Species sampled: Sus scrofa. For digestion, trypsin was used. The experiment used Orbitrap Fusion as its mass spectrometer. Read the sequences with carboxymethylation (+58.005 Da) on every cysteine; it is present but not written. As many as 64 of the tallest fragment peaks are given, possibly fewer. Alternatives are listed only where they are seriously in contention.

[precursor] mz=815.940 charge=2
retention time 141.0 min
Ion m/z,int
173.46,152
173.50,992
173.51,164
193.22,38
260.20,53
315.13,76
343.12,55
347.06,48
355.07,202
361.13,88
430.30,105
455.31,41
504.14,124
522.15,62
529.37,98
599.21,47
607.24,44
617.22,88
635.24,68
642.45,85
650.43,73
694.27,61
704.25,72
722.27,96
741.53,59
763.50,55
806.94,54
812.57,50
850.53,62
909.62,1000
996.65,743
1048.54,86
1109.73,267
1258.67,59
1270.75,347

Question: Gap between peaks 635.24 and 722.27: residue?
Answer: The gap comes to 87.03. The residue that fits is serine (S), residue mass 87.03.

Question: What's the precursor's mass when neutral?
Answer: Taking the proton mass 1.00728 off the m/z and then multiplying by 2 gives 1629.865 Da.

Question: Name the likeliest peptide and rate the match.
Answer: N[Deamidated]SGTCLSPAVIVGLLK
Certainty: secure
Also possible: n/a

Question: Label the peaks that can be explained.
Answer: 260.20 y(2), 430.30 y(4), 529.37 y(5), 642.45 y(6), 741.53 y(7), 909.62 y(9), 455.31 y(9)^2+, 996.65 y(10), 1109.73 y(11), 1270.75 y(12), 361.13 b(4), 522.15 b(5), 635.24 b(6), 722.27 b(7), 343.12 b(4)-18, 504.14 b(5)-18, 617.22 b(6)-18, 704.25 b(7)-18, 607.24 a(6), 694.27 a(7), 806.94 prec-18^2+

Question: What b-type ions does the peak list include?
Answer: b4, b5, b6 and b7.